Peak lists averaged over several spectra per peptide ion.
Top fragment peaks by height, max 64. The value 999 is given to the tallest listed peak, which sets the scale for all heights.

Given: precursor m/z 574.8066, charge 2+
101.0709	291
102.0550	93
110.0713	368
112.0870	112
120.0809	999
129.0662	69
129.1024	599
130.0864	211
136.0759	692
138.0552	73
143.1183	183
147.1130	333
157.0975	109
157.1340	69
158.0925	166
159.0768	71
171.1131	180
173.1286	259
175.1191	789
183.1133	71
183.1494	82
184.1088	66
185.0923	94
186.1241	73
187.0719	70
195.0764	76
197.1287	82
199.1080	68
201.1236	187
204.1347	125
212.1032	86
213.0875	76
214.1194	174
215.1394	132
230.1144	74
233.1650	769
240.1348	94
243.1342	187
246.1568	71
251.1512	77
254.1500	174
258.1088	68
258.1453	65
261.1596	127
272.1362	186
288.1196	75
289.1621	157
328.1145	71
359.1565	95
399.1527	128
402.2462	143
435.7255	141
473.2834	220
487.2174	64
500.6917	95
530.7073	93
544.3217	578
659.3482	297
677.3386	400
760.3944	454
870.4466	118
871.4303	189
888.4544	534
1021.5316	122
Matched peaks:
| m/z | ion |
|---|---|
| 101.07 | imm(Q) |
| 112.09 | imm(R-NH3) |
| 120.08 | imm(F) |
| 158.09 | y1-NH3 |
| 159.08 | int DA-CO |
| 175.12 | y1 |
| 187.07 | int DA |
| 212.10 | int QT-H2O |
| 230.11 | int QT |
| 233.17 | a2 |
| 258.11 | int DAA |
| 261.16 | b2 |
| 272.14 | y2-NH3 |
| 288.12 | int TDA |
| 289.16 | y2 |
| 359.16 | int TDAA |
| 402.25 | y3 |
| 435.73 | y8-H2O²⁺ |
| 473.28 | y4 |
| 544.32 | y5 |
| 659.35 | y6 |
| 760.39 | y7 |
| 870.45 | y8-H2O |
| 871.43 | y8-NH3 |
| 888.45 | y8 |
Top candidate: FIQTDAAINR [confident]
Modifications: none | Explained intensity: 52% | Protein: Periplasmic serine endoprotease DegP (degP, P0C0V0) | Protein's organism: Escherichia coli | Stretches of unproven order: F1-I2

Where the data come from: The sample originates from Escherichia coli. Fragmentation mode: HCD.